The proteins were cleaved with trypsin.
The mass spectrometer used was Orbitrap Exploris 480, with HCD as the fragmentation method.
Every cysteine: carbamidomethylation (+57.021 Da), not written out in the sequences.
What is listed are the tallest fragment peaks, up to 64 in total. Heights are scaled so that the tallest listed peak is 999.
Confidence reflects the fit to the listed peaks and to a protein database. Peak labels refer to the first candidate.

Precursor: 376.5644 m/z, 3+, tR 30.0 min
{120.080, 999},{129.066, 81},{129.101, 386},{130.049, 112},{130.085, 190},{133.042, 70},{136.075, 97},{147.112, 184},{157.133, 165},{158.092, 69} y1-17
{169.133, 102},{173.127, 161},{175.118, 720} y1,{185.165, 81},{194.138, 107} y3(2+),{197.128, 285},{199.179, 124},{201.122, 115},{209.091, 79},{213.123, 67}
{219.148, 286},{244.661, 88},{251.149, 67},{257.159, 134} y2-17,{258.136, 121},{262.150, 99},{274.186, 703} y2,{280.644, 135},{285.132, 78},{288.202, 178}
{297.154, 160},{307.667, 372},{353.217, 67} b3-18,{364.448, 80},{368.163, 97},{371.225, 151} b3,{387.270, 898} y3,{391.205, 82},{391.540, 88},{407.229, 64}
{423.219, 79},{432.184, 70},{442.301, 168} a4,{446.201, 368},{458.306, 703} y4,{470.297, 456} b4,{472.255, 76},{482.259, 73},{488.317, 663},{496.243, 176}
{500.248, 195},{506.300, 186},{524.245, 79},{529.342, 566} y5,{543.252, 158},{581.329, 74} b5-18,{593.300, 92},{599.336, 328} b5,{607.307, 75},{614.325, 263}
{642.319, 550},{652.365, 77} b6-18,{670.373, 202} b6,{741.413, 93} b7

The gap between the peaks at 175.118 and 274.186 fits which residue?
A difference of 99.068 is observed; it matches valine (V), residue mass 99.068.

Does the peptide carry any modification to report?
No, none to report.

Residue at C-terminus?
Arginine, R.

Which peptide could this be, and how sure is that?
KLEVEAAIVR - high, 99%

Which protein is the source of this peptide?
Cullin-3 (cul-3, Q17391), residues 709 to 718.